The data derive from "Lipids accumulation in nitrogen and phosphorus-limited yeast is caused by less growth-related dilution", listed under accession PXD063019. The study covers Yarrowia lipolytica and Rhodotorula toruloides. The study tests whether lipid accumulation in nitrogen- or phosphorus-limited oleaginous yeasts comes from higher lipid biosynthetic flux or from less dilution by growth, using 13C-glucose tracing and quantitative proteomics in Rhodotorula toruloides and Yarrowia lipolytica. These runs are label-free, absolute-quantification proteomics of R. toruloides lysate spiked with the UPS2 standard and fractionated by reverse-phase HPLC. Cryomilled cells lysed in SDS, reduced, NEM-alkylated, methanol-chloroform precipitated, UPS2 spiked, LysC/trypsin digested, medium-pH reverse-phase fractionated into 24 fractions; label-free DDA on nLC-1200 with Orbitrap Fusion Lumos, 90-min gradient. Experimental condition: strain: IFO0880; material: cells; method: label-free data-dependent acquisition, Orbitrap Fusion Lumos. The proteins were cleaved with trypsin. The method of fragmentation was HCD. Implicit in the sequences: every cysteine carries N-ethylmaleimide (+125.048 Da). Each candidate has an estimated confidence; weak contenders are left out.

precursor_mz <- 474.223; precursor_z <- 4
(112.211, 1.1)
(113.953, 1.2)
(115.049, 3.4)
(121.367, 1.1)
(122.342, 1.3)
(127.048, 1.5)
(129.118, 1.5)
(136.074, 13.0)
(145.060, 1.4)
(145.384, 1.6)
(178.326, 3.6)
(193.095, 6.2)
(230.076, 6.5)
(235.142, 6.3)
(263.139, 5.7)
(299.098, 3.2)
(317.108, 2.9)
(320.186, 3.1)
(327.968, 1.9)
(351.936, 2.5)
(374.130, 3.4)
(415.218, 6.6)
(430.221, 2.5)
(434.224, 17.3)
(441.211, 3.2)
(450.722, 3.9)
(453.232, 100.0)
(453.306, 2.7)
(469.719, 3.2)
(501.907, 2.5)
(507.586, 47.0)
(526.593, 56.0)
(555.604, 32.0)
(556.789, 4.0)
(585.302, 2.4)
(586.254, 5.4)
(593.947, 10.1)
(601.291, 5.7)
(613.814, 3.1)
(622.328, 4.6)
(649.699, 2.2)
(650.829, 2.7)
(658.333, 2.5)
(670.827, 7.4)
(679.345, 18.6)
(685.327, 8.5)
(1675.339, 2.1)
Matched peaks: 115.049 b2 | 136.074 imm. Y | 145.060 internal-SG | 230.076 b3 | 299.098 b4-18 | 317.108 b4 | 320.186 y6(2+) | 374.130 b5 | 415.218 y13(3+) | 434.224 y14(3+) | 453.232 y15(3+) | 469.719 p-18(4+) | 507.586 y16(3+) | 526.593 y17(3+) | 555.604 y18(3+) | 556.789 y11-17(2+) | 585.302 y12-17(2+) | 593.947 y19(3+) | 613.814 y13-17(2+) | 622.328 y13(2+) | 650.829 y14(2+) | 670.827 y15-17(2+) | 679.345 y15(2+)
Hits:
1. GGDSGYGGGGGYGGRPRPGGR - strong
Modified residues: none
Calculated monoisotopic mass: 1892.8626 Da
Matched intensity: 82%
Cleavages seen: 8 of 20
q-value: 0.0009
Measured neutral mass: 1892.863 Da
Order not fixed by the main ion series: G9-R15, P16-R21